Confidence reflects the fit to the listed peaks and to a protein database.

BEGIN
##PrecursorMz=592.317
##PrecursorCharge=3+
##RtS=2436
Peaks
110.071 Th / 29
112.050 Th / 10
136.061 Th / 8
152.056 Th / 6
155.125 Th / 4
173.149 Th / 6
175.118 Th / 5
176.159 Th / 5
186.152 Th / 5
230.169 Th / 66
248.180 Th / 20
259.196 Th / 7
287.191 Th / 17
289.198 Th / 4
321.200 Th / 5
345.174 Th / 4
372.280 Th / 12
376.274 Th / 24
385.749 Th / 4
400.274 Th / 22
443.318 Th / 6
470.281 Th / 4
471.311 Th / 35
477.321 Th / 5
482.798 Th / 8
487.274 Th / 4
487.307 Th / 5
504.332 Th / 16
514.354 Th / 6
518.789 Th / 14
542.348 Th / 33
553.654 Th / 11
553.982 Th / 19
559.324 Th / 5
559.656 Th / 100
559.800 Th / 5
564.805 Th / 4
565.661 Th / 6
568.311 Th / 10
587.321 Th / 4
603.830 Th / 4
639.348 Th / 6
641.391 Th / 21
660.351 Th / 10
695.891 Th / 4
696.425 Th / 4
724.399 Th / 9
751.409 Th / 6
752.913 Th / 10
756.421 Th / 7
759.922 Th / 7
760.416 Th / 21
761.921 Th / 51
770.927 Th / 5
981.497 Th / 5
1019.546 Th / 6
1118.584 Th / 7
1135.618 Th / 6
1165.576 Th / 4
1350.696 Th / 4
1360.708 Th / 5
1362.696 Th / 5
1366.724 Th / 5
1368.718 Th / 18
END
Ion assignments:
* 376.274 = y1 +K(tmt)
* 504.332 = y2 +Q
* 641.391 = y3 +H
* 321.200 = y3 2+
* 756.421 = y4 +D
* 287.191 = b1 +(tmt)-G
* 400.274 = b2 +L
* 471.311 = b3 +A
* 542.348 = b4 +A
* 696.425 = b6 +PG
* 487.307 = y2-NH3
* 1135.618 = y8-H3PO4
* 568.311 = y8-H3PO4 2+
* 603.830 = y9-H3PO4 2+
* 639.348 = y10-H3PO4 2+
* 695.891 = y11-H3PO4 2+
* 518.789 = b9-H3PO4 2+
* 587.321 = b10-H3PO4 2+
* 259.196 = a1
* 372.280 = a2
* 443.318 = a3
* 514.354 = a4
* 559.656 = prec-H3PO4 3+
* 110.071 = H immonium
* 230.169 = cleaved tag
Suggested sequence: (tmt)-GLAAPGS(ph)RDHQK(tmt)
Posterior probability: 0.99
Alternative assignments: nothing close
Modified residues: a TMT 6/10/11-plex tag on the N-terminus, phosphorylation on S7 and a TMT 6/10/11-plex tag on K12; Molecular formula: C67[13C]8H126N21[15N]2O24P; Bond coverage: 9 of 11; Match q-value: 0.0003; Protein: Transmembrane protein 41B (TMEM41B, Q5BJD5); Protein positions: 29-40; Observed mass: 1773.929 Da; Residues the ladder does not order: P5-G6, S7-R8

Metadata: Organism of origin: Homo sapiens. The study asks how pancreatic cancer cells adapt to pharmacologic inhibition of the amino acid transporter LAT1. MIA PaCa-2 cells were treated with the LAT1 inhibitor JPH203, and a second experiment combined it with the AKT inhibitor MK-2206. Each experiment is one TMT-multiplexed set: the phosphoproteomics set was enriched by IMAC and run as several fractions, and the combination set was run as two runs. Digestion of the proteins employed trypsin. Which instrument? Q Exactive.